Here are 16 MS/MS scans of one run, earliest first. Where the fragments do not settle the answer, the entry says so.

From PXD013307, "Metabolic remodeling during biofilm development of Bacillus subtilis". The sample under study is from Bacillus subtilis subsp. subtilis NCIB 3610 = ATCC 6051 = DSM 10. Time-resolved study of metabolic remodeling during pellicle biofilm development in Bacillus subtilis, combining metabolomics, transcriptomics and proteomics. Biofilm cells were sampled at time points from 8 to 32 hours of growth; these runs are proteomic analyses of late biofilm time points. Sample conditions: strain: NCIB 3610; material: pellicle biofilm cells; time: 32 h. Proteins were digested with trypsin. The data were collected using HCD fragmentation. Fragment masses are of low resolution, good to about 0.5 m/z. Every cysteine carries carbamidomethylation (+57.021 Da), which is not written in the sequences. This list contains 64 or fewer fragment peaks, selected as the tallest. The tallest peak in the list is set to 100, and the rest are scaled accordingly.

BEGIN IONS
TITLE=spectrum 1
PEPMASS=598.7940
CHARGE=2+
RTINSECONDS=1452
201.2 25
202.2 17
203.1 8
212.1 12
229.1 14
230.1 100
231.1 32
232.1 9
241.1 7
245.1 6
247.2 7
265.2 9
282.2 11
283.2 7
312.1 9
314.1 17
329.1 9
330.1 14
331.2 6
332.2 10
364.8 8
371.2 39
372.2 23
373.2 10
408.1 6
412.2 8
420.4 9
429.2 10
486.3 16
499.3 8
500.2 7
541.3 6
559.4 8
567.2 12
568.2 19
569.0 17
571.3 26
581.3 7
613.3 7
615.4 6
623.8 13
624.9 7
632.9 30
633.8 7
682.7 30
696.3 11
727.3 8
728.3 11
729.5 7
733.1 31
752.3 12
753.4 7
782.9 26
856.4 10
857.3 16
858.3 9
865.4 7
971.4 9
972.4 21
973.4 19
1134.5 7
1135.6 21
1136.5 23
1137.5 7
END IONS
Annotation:
314.1 b3-H2O
332.2 b3
408.1 y3
541.3 y9++
752.3 y6
753.4 y6 13C
865.4 y7
Sequences that fit:
#1 DSELTDKFNK	highly likely
Mods: none; Calculated monoisotopic mass: 1195.5721 Da; Precursor error: +1.1 ppm; Intensity explained: 7%; Cleavages seen: 4 of 9; Observed mass: 1195.573 Da; Stretches of unproven order: S2-E3, T5-K7, F8-K10

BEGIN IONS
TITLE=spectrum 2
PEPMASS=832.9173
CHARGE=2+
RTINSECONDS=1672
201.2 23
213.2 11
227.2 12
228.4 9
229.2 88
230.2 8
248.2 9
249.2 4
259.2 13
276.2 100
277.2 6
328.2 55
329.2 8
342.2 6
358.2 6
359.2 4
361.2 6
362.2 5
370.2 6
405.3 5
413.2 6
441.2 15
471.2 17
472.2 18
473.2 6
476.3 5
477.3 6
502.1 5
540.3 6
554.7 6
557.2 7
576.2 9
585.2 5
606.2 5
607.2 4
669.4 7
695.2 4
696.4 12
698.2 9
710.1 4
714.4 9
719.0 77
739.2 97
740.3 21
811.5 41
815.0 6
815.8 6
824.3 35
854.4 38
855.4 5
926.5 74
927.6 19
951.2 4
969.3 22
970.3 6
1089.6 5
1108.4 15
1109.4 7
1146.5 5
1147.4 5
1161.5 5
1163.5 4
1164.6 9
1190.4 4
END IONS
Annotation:
201.2 a2
229.2 b2
259.2 y2-NH3
276.2 y2
328.2 b3
405.3 y3
413.2 a4
441.2 b4
502.1 y4-NH3
540.3 b5
576.2 y5
669.4 y11++
696.4 b6
719.0 y12++
739.2 y6
740.3 y6 13C
811.5 b7
824.3 prec-H2O++
854.4 y7
855.4 y7 13C
926.5 b8
927.6 b8 13C
969.3 y8
970.3 y8 13C
1089.6 b9
1108.4 y9-NH3
1109.4 y9-NH3 13C
1146.5 b10
1147.4 b10 13C
Sequences that fit:
#1 VEVIVRDDYGNETR	almost certain
Mods: none; Calculated monoisotopic mass: 1663.8166 Da; Precursor error: +2.1 ppm; Intensity explained: 77%; Cleavages seen: 11 of 13; Observed mass: 1663.820 Da; Stretches of unproven order: V1-E2, T13-R14

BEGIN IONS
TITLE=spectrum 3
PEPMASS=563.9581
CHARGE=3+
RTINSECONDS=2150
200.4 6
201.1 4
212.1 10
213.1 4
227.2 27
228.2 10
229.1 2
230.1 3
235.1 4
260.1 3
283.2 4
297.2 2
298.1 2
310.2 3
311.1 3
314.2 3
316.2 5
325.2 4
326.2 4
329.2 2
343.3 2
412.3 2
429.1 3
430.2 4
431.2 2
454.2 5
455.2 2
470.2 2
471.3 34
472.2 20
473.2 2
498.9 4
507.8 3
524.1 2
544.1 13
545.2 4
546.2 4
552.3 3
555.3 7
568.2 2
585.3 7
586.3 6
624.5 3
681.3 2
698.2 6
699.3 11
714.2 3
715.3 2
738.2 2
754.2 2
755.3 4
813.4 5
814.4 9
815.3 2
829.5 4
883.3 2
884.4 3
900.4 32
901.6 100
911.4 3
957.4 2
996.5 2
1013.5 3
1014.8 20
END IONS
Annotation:
212.1 b3-H2O
230.1 b3
310.2 y2
311.1 b4-H2O
544.1 y4
545.2 y4 13C
681.3 y12++
714.2 y6
829.5 y7
957.4 y8
Sequences that fit:
#1 GATVLAGYQDGIPHYK	highly likely
Mods: none; Calculated monoisotopic mass: 1688.8522 Da; Precursor error: +0.1 ppm; Intensity explained: 10%; Cleavages seen: 7 of 15; Observed mass: 1688.852 Da; Stretches of unproven order: G1-T3, L5-Y8, G11-I12, P13-H14, Y15-K16

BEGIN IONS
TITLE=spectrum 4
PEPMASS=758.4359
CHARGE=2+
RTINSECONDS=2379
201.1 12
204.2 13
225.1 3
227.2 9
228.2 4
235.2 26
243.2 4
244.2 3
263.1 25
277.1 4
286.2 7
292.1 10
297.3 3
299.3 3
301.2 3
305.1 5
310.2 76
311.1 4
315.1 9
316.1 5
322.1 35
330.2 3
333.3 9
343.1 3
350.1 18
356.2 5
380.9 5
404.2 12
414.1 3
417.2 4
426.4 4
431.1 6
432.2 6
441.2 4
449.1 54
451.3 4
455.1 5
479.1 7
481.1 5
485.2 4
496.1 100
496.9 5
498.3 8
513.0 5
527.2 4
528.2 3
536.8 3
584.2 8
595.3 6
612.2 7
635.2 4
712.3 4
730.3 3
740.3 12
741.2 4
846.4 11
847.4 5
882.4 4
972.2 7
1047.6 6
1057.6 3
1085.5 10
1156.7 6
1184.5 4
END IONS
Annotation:
227.2 b2
356.2 b3
441.2 a4
451.3 b4-H2O
498.3 y4
635.2 y5
846.4 y7
847.4 y7 13C
1047.6 y9
Sequences that fit:
#1 LLELSNPNHPLLR	highly likely
Mods: none; Calculated monoisotopic mass: 1514.8569 Da; Precursor error: +0.2 ppm; Intensity explained: 9%; Cleavages seen: 6 of 12; Observed mass: 1514.857 Da; Stretches of unproven order: S5-N6, P7-N8, P10-R13

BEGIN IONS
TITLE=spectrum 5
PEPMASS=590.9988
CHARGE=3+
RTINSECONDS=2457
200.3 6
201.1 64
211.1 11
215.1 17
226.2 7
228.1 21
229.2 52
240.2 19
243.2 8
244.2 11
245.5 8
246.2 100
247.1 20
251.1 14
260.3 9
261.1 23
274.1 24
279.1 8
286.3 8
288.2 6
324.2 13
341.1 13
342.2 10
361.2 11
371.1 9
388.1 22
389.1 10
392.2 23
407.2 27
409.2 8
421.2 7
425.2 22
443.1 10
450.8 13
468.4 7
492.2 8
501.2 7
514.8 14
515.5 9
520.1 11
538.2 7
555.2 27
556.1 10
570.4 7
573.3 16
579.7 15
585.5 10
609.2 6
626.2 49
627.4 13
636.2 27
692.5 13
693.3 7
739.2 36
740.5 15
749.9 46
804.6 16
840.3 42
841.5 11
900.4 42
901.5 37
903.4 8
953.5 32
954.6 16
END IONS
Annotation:
243.2 y2-NH3
246.2 a2
260.3 y2
274.1 b2
288.2 y5++
361.2 y3
371.1 b3-NH3
388.1 b3
450.8 y9++
501.2 b4
514.8 y10++
579.7 y11++
636.2 y12++
692.5 y13++
749.9 y14++
900.4 y9
Sequences that fit:
#1 CLNLLEKPNGGTITIK	almost certain
Mods: only the fixed ones; Calculated monoisotopic mass: 1769.9710 Da; Precursor error: +2.0 ppm; Intensity explained: 30%; Cleavages seen: 9 of 15; Observed mass: 1769.975 Da; Stretches of unproven order: C1-L2, P8-G11, T12-I13, I15-K16

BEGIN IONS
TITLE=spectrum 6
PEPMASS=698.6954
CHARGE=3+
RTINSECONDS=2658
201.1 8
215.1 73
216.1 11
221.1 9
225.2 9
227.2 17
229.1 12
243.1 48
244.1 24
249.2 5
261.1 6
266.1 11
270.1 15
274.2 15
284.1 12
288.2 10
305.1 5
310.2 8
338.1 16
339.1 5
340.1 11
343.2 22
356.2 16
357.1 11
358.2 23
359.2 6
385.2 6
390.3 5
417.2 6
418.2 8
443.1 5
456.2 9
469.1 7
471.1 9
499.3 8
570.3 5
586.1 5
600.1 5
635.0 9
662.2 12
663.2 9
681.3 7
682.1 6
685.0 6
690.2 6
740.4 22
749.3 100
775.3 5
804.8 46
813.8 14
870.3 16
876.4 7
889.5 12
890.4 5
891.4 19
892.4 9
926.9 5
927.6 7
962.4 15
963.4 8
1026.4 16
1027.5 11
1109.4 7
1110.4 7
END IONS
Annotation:
215.1 a2
225.2 b2-H2O
243.1 b2
266.1 y2-H2O
284.1 y2
338.1 b3-H2O
356.2 b3
385.2 y3
499.3 y4
635.0 y10++
662.2 y5
749.3 y12++
775.3 y6
804.8 y13-H2O++ or y13-NH3++
813.8 y13++
870.3 y14++
889.5 y7
890.4 y7 13C
1026.4 y8
1027.5 y8 13C
Sequences that fit:
#1 EIILEPMEIHNLYNTHK	almost certain
Mods: none; Calculated monoisotopic mass: 2093.0616 Da; Precursor error: +1.3 ppm; Intensity explained: 51%; Cleavages seen: 12 of 16; Observed mass: 2093.064 Da; Stretches of unproven order: E1-I2, P6-M7, E8-I9, H16-K17

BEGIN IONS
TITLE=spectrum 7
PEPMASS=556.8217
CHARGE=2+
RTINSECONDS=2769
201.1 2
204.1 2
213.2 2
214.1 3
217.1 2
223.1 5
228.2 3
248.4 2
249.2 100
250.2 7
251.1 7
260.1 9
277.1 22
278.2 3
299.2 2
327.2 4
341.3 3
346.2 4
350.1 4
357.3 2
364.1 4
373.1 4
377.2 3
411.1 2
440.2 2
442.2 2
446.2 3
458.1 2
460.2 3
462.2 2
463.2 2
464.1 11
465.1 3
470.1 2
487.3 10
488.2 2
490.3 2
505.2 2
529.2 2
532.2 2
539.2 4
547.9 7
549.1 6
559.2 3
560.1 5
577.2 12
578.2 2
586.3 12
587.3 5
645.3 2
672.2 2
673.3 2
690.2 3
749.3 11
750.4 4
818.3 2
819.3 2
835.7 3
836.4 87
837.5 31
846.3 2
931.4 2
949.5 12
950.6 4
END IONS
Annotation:
249.2 a2
260.1 y2
277.1 b2
346.2 b3-H2O
364.1 b3
373.1 y3
487.3 y4
488.2 y4 13C
586.3 y5
587.3 y5 13C
749.3 y6
750.4 y6 13C
836.4 y7
837.5 y7 13C
931.4 y8-H2O
949.5 y8
950.6 y8 13C
Sequences that fit:
#1 YLSYVNILK	almost certain
Mods: none; Calculated monoisotopic mass: 1111.6277 Da; Precursor error: +1.0 ppm; Intensity explained: 68%; Cleavages seen: 7 of 8; Observed mass: 1111.629 Da; Stretches of unproven order: L8-K9

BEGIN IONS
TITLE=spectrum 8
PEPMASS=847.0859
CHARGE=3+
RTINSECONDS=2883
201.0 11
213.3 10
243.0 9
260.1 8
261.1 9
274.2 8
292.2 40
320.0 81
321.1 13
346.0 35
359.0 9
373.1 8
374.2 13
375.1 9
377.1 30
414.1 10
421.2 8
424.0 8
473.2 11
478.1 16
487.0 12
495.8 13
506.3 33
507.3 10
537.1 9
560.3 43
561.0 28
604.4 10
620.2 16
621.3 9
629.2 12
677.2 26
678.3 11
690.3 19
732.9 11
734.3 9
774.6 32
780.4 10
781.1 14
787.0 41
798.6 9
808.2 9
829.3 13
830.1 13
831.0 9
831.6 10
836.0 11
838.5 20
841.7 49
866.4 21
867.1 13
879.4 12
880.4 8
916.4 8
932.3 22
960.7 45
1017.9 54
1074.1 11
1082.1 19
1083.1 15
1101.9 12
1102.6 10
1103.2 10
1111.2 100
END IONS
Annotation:
274.2 y2
292.2 a3
320.0 b3
346.0 y5++
377.1 b4
421.2 y3
495.8 y8++
506.3 b5
507.3 b5 13C
537.1 b11-H2O++
560.3 y9++
620.2 b6
677.2 b7
678.3 b7 13C
690.3 y5
774.6 y13++
808.2 b8
866.4 y15++
879.4 b9
880.4 b9 13C
916.4 b18-H2O++
960.7 y17++
1017.9 y18++
1082.1 y19++
Sequences that fit:
#1 [-17.0265]-QAHGENGMAIVTLDEQGDRIFVR	almost certain
Mods: cyclisation to pyroglutamate on the N-terminus; Calculated monoisotopic mass: 2538.2285 Da; Precursor error: +2.9 ppm; Intensity explained: 48%; Cleavages seen: 13 of 22; Observed mass: 2538.236 Da; Stretches of unproven order: Q1-H3, V11-D14, Q16-D18, R19-I20, V22-R23

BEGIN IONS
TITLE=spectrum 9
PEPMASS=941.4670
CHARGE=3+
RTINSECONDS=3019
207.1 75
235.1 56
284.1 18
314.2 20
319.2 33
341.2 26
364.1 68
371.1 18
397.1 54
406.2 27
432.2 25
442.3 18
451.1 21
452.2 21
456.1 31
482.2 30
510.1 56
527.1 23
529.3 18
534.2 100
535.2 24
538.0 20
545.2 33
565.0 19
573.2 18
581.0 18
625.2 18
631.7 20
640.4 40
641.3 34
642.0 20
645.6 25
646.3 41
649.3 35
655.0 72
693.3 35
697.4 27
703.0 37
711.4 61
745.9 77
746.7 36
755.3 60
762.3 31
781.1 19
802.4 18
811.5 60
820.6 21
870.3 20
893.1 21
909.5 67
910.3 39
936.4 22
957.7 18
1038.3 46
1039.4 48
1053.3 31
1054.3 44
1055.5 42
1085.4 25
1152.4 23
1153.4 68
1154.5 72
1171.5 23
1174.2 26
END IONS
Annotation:
207.1 a2
235.1 b2
364.1 b3
534.2 y5
535.2 y5 13C
573.2 b5-H2O
649.3 y6
711.4 b12++
755.3 b13++
762.3 y7
802.4 b14-H2O++
811.5 b14++
820.6 y21+++
870.3 y15++
893.1 b15++
909.5 y8
957.7 b16++
1171.5 b10
Sequences that fit:
#1 SFEINHNELSHLSLYEFIDSGSRK	almost certain
Mods: none; Calculated monoisotopic mass: 2821.3671 Da; Precursor error: +4.3 ppm; Intensity explained: 34%; Cleavages seen: 12 of 23; Observed mass: 2821.379 Da; Stretches of unproven order: S1-F2, I4-L9, H11-L12, S20-K24

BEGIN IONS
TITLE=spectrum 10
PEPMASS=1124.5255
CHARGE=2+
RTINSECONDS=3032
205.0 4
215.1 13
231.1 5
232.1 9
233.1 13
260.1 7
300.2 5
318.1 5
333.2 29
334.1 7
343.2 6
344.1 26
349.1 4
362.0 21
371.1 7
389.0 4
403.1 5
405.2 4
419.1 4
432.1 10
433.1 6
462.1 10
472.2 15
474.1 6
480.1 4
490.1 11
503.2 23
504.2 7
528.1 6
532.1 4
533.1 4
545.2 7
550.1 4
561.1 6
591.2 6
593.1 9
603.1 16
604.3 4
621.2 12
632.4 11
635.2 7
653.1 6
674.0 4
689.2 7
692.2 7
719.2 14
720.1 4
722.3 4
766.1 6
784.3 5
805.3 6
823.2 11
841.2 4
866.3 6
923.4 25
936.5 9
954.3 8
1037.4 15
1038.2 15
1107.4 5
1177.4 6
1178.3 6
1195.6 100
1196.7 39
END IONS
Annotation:
205.0 a2
215.1 b2-H2O or y2-NH3
232.1 y2
233.1 b2
333.2 y3
344.1 b3-H2O
362.0 b3
432.1 y4
503.2 y5
504.2 y5 13C
532.1 b5-H2O
550.1 b5
593.1 a6
603.1 b6-H2O
604.3 b6-H2O 13C
621.2 b6
632.4 y6
719.2 y7
720.1 y7 13C
766.1 b7-H2O
784.3 b7
823.2 b8-H2O
841.2 b8
866.3 y8
923.4 y9
936.5 b9-H2O
954.3 b9
1037.4 y10
1177.4 y12-H2O
1195.6 y12
1196.7 y12 13C
Sequences that fit:
#1 MTEMGAYGLVASNGFSEAVTGR	almost certain
Mods: none; Calculated monoisotopic mass: 2247.0300 Da; Precursor error: +2.9 ppm; Intensity explained: 69%; Cleavages seen: 17 of 21; Observed mass: 2247.036 Da; Stretches of unproven order: M1-T2, M4-G5, A11-S12, G21-R22

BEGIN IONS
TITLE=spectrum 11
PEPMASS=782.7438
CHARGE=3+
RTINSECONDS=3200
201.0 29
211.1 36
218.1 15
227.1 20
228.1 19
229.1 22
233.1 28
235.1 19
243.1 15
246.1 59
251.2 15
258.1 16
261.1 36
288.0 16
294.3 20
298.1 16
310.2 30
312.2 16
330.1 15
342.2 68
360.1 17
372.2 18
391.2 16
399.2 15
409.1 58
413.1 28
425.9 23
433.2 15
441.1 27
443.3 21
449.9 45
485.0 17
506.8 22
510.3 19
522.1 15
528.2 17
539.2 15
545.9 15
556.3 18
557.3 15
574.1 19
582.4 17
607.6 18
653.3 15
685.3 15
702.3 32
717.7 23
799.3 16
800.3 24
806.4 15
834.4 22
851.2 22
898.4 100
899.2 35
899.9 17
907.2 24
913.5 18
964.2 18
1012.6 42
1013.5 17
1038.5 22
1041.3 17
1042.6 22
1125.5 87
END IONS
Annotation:
218.1 a2
229.1 b2-NH3 or y2-NH3
246.1 y2 or b2
409.1 b3
449.9 y8++
506.8 y9++
522.1 b4
556.3 y5-H2O
574.1 y5
685.3 y6-NH3
702.3 y6
851.2 b7
898.4 y8
964.2 b8
1012.6 y9
1013.5 y9 13C
1125.5 y10
Sequences that fit:
#1 MNYISNQLLSGLNPVQQEAVK	highly likely
#2 MNYISNQLLSGLNPVQQEVAK	less likely
Mods: none; Calculated monoisotopic mass: 2345.2049 Da; Precursor error: +2.0 ppm; Intensity explained: 38%; Cleavages seen: 9 of 20; Observed mass: 2345.210 Da; Stretches of unproven order: M1-Y3, S5-Q7, L9-G11, P14-V15, Q17-K21

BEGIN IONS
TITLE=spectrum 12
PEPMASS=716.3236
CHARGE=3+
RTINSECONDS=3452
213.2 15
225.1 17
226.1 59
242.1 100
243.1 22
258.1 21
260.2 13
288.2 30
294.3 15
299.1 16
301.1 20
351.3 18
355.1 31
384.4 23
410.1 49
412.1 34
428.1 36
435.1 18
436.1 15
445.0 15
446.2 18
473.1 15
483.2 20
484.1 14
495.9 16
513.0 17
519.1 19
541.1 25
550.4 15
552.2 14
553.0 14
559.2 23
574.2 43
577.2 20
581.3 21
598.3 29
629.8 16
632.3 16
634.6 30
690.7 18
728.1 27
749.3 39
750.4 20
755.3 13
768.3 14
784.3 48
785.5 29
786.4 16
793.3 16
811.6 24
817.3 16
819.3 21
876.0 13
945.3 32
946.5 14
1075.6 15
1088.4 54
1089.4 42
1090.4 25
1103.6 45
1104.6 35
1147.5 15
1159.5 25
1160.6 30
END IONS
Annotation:
288.2 y2
428.1 b4-H2O
435.1 y3
446.2 b4
559.2 b5-H2O or b10++
577.2 b5
581.3 y4-NH3
598.3 y4
784.3 y5
785.5 y5 13C
1088.4 y8
1089.4 y8 13C
1159.5 y9
Sequences that fit:
#1 ETNTMPQWAGSCWYFLR	almost certain
Mods: only the fixed ones; Calculated monoisotopic mass: 2145.9401 Da; Precursor error: +4.1 ppm; Intensity explained: 25%; Cleavages seen: 8 of 16; Observed mass: 2145.949 Da; Stretches of unproven order: E1-T4, P6-W8, G10-C12, L16-R17

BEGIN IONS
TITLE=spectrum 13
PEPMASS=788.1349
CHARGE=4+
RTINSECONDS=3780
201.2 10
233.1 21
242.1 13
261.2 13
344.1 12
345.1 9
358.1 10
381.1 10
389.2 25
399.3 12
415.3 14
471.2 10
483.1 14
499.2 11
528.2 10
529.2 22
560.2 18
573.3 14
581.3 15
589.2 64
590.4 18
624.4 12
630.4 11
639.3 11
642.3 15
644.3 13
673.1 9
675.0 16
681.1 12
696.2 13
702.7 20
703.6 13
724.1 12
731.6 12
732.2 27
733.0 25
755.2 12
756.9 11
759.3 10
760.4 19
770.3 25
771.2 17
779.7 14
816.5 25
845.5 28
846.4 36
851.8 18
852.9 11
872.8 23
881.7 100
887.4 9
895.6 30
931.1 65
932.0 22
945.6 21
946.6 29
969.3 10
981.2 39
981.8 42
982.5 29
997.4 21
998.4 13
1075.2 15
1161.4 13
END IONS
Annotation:
399.3 b4
589.2 y5
642.3 b6
755.2 b7
759.3 y14++
816.5 y15++
851.8 y16++
895.6 y17++
969.3 y9
997.4 b9
998.4 b9 13C
Sequences that fit:
#1 IGLDQDILEYVTSANIACGFHAGDPSVMR	highly likely
Mods: only the fixed ones; Calculated monoisotopic mass: 3148.4958 Da; Precursor error: +4.7 ppm; Intensity explained: 18%; Cleavages seen: 10 of 28; Observed mass: 3148.510 Da; Stretches of unproven order: I1-D4, Q5-D6, L8-E9, Y10-T12, I16-F20, H21-D24, P25-R29

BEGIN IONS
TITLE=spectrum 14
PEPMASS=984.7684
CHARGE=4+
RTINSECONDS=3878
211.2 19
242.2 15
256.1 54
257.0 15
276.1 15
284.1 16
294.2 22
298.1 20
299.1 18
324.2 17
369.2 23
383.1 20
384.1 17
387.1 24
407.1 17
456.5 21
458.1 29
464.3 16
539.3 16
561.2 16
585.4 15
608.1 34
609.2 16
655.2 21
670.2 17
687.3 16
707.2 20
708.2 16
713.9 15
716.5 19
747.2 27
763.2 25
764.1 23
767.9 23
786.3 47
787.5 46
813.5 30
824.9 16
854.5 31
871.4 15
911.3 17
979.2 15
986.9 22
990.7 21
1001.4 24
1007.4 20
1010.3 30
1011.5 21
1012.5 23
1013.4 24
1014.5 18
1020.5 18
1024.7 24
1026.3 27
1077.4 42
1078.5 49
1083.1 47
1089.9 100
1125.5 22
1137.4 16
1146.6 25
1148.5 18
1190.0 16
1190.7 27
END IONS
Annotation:
276.1 y5++ or y2-H2O
294.2 y2
407.1 y3
464.3 y4
585.4 b11++
608.1 y6
609.2 y6 13C
707.2 y7
813.5 b17++
854.5 y8
990.7 b21++
1010.3 y10
1026.3 b22++
1077.4 b33+++
1083.1 b23++
1125.5 y11
1148.5 b24++
Sequences that fit:
#1 KDGKLPVVNFAAGGVATPADAALMM[+15.9949]QLGADGVFVGSGIFK	more likely than not
#2 KDGKLPVVNFAAGGVATPADAALM[+15.9949]MQLGADGVFVGSGIFK	less likely
Observed mass: 3935.044 Da

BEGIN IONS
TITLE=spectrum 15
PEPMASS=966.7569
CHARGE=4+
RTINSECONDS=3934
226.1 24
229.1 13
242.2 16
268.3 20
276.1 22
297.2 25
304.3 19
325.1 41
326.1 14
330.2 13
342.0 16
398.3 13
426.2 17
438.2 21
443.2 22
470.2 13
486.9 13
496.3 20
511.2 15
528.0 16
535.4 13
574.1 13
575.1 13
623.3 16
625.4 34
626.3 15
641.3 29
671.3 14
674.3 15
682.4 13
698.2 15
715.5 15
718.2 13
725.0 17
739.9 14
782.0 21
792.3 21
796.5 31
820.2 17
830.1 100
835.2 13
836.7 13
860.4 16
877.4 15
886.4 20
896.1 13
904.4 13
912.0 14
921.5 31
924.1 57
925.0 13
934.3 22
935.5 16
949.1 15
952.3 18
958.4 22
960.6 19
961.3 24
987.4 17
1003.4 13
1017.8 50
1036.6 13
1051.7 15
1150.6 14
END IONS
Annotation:
242.2 a3
268.3 y4++
398.3 b5
535.4 y4
725.0 y12++
792.3 y6
830.1 y14++
921.5 y7
987.4 y17++
Sequences that fit:
#1 ATPAGVLYFHIHDPMIQSNLPLGLDEIEQEIFKK	highly likely
Mods: none; Calculated monoisotopic mass: 3862.9968 Da; Precursor error: +0.4 ppm; Intensity explained: 19%; Cleavages seen: 7 of 33; Observed mass: 3862.998 Da; Stretches of unproven order: A1-G5, V6-Q17, S18-L20, P21-L22, G23-I27, Q29-E30, I31-K34

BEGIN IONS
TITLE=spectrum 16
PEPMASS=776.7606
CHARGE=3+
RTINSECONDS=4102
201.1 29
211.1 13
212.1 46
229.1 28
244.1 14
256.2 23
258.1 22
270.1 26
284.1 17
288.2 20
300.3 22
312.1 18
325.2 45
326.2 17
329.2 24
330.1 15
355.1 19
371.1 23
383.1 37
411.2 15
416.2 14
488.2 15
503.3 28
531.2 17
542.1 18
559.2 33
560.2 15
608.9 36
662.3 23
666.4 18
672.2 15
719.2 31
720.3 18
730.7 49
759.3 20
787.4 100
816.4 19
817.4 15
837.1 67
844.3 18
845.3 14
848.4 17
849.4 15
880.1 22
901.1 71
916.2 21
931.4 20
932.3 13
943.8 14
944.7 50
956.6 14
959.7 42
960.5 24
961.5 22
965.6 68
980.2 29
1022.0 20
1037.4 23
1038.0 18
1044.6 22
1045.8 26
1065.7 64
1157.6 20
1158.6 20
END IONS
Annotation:
256.2 b3
371.1 b4
416.2 y3
503.3 y4
816.4 y7
880.1 y16++
931.4 y8
932.3 y8 13C
1037.4 y20++
1044.6 y9
1157.6 y10
Sequences that fit:
#1 AALDAGASCLAVAILDEAISLRK	highly likely
Mods: only the fixed ones; Calculated monoisotopic mass: 2327.2519 Da; Precursor error: +3.5 ppm; Intensity explained: 13%; Cleavages seen: 9 of 22; Observed mass: 2327.260 Da; Stretches of unproven order: A1-L3, A5-A7, S8-A13, E17-I19, L21-K23